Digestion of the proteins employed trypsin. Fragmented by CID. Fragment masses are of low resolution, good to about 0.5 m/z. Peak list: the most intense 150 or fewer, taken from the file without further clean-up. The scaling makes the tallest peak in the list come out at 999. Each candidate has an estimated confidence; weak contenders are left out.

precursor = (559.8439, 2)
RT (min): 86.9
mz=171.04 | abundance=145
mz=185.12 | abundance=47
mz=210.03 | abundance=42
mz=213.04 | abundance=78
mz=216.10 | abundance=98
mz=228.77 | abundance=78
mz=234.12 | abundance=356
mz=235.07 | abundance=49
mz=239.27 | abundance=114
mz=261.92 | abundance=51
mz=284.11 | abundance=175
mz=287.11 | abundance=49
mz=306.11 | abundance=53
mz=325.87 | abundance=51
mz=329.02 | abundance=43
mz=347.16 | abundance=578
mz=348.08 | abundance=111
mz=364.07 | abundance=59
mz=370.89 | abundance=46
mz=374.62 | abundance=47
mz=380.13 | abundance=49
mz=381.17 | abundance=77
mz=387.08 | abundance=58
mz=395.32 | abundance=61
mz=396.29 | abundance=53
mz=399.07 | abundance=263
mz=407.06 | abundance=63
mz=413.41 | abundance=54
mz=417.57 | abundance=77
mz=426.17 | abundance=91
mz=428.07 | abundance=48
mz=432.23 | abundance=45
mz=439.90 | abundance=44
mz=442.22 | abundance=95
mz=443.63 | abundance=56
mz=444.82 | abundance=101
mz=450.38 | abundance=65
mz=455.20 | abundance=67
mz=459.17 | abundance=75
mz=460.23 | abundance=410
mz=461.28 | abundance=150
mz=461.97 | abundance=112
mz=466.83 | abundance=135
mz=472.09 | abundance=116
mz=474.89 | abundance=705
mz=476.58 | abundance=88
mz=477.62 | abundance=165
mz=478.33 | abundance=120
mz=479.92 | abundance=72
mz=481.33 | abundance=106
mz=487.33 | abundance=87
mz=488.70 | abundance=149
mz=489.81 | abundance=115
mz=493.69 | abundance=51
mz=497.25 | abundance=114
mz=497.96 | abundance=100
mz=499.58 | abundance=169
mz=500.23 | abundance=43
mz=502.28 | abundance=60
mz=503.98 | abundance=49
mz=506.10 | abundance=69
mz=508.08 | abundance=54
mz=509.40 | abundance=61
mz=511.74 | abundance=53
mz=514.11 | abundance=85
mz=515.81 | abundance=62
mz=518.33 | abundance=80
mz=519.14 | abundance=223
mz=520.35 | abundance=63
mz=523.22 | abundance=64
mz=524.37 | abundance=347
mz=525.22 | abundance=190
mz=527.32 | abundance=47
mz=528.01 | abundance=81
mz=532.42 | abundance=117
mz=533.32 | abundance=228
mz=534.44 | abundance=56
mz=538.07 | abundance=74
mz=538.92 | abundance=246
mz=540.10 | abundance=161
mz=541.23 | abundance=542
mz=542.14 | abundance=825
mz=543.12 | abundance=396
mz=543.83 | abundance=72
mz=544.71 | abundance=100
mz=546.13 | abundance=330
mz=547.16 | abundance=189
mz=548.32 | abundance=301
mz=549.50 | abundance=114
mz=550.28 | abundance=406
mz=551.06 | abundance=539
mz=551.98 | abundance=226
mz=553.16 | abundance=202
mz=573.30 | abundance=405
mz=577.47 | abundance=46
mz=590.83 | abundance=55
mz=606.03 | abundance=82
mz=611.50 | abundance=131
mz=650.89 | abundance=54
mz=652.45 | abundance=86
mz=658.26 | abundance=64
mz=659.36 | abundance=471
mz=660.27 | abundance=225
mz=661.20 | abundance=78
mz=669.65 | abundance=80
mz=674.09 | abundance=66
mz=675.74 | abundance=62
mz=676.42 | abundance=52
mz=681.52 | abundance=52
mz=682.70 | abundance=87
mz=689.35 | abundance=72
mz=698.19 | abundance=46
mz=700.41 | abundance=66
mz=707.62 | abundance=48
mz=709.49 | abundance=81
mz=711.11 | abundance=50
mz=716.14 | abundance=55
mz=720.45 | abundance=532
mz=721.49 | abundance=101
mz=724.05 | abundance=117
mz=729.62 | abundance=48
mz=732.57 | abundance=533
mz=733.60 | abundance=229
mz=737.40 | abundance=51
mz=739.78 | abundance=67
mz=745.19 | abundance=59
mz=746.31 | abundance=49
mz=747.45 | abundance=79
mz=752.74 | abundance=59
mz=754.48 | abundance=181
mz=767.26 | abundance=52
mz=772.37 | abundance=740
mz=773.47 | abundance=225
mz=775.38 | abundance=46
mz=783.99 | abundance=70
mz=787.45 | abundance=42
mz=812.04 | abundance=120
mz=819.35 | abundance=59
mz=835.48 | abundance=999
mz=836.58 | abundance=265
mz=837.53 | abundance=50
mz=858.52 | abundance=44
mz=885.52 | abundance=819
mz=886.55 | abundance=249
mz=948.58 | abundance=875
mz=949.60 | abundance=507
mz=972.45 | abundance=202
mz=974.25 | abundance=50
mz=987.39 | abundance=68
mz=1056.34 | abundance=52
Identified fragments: 234.12 is y2 +SK | 347.16 is y3 +I | 460.23 is y4 +L | 573.30 is y5 +I | 720.45 is y6 +F | 835.48 is y7 +D | 948.58 is y8 +L | 474.89 is y8^2+ | 171.04 is b2 +GL | 284.11 is b3 +L | 399.07 is b4 +D | 546.13 is b5 +F | 659.36 is b6 +I | 772.37 is b7 +L | 885.52 is b8 +I | 972.45 is b9 +S | 216.10 is y2-H2O | 442.22 is y4-H2O | 381.17 is b4-H2O | 754.48 is b7-H2O | 551.06 is p-H2O^2+ | 461.28 is y4 iso1 | 660.27 is b6 iso1 | 721.49 is y6 iso1 | 773.47 is b7 iso1 | 836.58 is y7 iso1 | 886.55 is b8 iso1 | 949.60 is y8 iso1
Rank 1: GLLDFILISK (near certain, 99%)
Modifications: none; Formula: C54H91N11O14; Calculated mass: 1117.6747 Da; Error: -1.3 ppm; Intensity explained: 45%; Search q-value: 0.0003; Order not shown by the fragments: G1-L2